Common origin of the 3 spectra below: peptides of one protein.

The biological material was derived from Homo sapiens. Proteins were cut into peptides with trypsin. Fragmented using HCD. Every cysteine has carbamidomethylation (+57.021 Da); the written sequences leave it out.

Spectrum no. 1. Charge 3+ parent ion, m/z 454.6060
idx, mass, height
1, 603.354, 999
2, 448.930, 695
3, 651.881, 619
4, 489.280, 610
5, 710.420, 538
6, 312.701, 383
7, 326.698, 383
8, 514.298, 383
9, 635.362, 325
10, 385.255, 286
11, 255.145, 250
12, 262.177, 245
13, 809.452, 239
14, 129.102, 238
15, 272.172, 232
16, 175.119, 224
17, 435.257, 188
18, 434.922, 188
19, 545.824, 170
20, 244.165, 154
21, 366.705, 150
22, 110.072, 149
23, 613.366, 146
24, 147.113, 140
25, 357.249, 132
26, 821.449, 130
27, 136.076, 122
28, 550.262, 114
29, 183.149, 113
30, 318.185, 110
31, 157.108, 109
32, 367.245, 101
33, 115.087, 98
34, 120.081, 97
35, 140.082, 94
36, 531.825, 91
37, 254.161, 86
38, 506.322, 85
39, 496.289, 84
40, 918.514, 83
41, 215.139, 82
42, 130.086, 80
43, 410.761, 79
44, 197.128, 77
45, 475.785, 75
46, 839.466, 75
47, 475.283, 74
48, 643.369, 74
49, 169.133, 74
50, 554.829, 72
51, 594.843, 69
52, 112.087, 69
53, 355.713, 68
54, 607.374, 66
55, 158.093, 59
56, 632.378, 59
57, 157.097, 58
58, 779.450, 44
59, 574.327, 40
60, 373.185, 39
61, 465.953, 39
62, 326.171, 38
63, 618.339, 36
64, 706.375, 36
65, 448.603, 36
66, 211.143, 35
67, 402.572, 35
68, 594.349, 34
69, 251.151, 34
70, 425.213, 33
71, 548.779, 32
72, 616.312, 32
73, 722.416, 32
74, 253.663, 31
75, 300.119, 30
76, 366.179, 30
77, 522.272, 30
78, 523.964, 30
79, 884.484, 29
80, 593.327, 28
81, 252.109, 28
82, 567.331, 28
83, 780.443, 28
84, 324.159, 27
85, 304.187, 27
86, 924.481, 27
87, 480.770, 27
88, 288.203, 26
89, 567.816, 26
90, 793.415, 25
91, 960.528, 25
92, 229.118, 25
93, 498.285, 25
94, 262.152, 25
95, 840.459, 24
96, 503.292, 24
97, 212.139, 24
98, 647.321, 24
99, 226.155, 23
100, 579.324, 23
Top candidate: RPLREPVEIPR 99%
Peak labels: 175.119 = y1 +R | 272.172 = y2 +P | 385.255 = y3 +I | 514.298 = y4 +E | 613.366 = y5 +V | 710.420 = y6 +P | 355.713 = y6^2 | 839.466 = y7 +E | 498.285 = y8^2 +R | 554.829 = y9^2 +L | 603.354 = y10^2 +P | 402.572 = y10^3 | 254.161 = b2 +RP | 367.245 = b3 +L | 262.177 = b4^2 +R | 326.698 = b5^2 +E | 489.280 = b8^2 +PVE | 545.824 = b9^2 +I | 594.349 = b10^2 +P | 157.108 = y1-H2O | 158.093 = y1-NH3 | 255.145 = y2-NH3 | 496.289 = y4-H2O | 821.449 = y7-H2O | 594.843 = y10-NH3^2 | 506.322 = b4-NH3 | 253.663 = b4-NH3^2 | 635.362 = b5-NH3 | 318.185 = b5-NH3^2 | 960.528 = b8-NH3 | 480.770 = b8-NH3^2 | 448.603 = parent-H2O^3 | 448.930 = parent-NH3^3 | 169.133 = int PV-CO | 183.149 = int PL-CO | 197.128 = int PV | 211.143 = int PL | 229.118 = int VE | 326.171 = int EPV | 112.087 = Imm-R-NH3

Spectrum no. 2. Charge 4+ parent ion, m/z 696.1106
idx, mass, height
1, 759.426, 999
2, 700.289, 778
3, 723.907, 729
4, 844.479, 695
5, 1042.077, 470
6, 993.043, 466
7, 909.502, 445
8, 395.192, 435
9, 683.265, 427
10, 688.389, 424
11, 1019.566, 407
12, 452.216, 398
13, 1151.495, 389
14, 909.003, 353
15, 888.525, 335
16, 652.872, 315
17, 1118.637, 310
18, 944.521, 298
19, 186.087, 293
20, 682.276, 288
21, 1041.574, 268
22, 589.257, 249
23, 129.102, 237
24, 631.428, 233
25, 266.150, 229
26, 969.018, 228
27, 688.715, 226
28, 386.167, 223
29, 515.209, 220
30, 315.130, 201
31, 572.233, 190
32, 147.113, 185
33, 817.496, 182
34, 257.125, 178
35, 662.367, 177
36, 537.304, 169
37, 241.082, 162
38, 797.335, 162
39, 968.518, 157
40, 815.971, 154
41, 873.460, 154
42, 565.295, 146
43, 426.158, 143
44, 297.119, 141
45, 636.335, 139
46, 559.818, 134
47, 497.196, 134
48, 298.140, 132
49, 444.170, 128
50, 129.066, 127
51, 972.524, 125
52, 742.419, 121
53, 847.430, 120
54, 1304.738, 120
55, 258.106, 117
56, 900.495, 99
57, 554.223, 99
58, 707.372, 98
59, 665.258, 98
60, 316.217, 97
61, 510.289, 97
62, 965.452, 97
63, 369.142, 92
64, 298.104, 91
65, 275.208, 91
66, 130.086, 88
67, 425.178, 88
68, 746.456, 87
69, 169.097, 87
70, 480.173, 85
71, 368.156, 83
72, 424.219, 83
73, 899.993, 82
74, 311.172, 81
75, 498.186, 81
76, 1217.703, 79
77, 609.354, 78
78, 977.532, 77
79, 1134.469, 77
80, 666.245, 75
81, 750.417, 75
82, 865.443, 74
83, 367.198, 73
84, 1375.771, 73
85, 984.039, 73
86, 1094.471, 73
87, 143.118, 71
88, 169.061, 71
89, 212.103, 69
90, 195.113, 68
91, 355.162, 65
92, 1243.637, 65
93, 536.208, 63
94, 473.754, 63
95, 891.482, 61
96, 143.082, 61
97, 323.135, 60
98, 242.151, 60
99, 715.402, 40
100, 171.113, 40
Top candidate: AGQEEGQPPAEGLAAASVVMAADRSLKK 99%
Peak labels: 147.113 = y1 +K | 275.208 = y2 +K | 631.428 = y5 +RSL | 316.217 = y5^2 | 746.456 = y6 +D | 817.496 = y7 +A | 888.525 = y8 +A | 1019.566 = y9 +M | 510.289 = y9^2 | 1118.637 = y10 +V | 559.818 = y10^2 | 1217.703 = y11 +V | 609.354 = y11^2 | 1304.738 = y12 +S | 652.872 = y12^2 | 1375.771 = y13 +A | 688.389 = y13^2 | 723.907 = y14^2 +A | 759.426 = y15^2 +A | 815.971 = y16^2 +L | 844.479 = y17^2 +G | 909.003 = y18^2 +E | 944.521 = y19^2 +A | 993.043 = y20^2 +P | 662.367 = y20^3 | 1041.574 = y21^2 +P | 129.066 = b2 +AG | 257.125 = b3 +Q | 386.167 = b4 +E | 515.209 = b5 +E | 572.233 = b6 +G | 700.289 = b7 +Q | 1094.471 = b11 | 1151.495 = b12 +G | 129.102 = y1-H2O | 130.086 = y1-NH3 | 715.402 = y14-NH3^2 | 750.417 = y15-H2O^2 | 899.993 = y18-H2O^2 | 900.495 = y18-NH3^2 | 984.039 = y20-H2O^2 | 368.156 = b4-H2O | 369.142 = b4-NH3 | 497.196 = b5-H2O | 498.186 = b5-NH3 | 554.223 = b6-H2O | 682.276 = b7-H2O | 683.265 = b7-NH3 | 1134.469 = b12-NH3 | 143.082 = int AA | 143.118 = int GL-CO | 169.097 = int PA | 171.113 = int GL | 186.087 = int GQ | 195.113 = int PP | 242.151 = int GLA | 258.106 = int QE | 266.150 = int PPA | 297.119 = int GQE-H2O | 298.140 = int PAE | 315.130 = int GQE | 355.162 = int PAEG | 395.192 = int PPAE | 444.170 = int GQEE | 452.216 = int PPAEG | 565.295 = int PPAEGL | 909.502 = y18^2+i | 1042.077 = y21^2+i

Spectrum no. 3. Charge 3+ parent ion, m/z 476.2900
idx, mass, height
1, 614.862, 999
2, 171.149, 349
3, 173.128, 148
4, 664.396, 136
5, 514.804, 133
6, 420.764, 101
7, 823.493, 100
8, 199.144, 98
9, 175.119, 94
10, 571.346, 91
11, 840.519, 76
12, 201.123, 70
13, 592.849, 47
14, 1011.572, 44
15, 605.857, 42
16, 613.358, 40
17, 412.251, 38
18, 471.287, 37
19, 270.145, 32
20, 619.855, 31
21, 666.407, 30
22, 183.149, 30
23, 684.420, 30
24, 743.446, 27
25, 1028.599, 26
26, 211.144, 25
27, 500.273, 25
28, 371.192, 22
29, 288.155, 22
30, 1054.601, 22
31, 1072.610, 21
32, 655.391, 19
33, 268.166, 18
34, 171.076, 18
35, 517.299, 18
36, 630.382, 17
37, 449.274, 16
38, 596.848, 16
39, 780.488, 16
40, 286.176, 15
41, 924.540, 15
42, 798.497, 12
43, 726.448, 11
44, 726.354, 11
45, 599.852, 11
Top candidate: VVSLSTPIIWRR 99%
Peak labels: 175.119 = y1 +R | 517.299 = y3 +WR | 630.382 = y4 +I | 840.519 = y6 +PI | 420.764 = y6^2 | 471.287 = y7^2 +T | 1028.599 = y8 +S | 514.804 = y8^2 | 571.346 = y9^2 +L | 614.862 = y10^2 +S | 664.396 = y11^2 +V | 199.144 = b2 +VV | 286.176 = b3 +S | 500.273 = y3-NH3 | 613.358 = y4-NH3 | 726.448 = y5-NH3 | 823.493 = y6-NH3 | 412.251 = y6-NH3^2 | 924.540 = y7-NH3 | 1011.572 = y8-NH3 | 605.857 = y10-H2O^2 | 655.391 = y11-H2O^2 | 268.166 = b3-H2O | 171.149 = a2 | 173.128 = int SL-CO | 183.149 = int PI-CO | 201.123 = int SL | 211.144 = int PI | 270.145 = int SLS-H2O | 288.155 = int SLS | 666.407 = int PIIWR

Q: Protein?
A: Testis-specific Y-encoded-like protein 1 (TSPYL1, Q9H0U9).

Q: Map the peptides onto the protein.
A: AGQEEGQPPAEGLAAASVVMAADRSLKK (96-123), VVSLSTPIIWRR (348-359), RPLREPVEIPR (420-430).

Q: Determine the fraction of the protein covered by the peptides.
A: 12% of the sequence (51 out of 437 residues).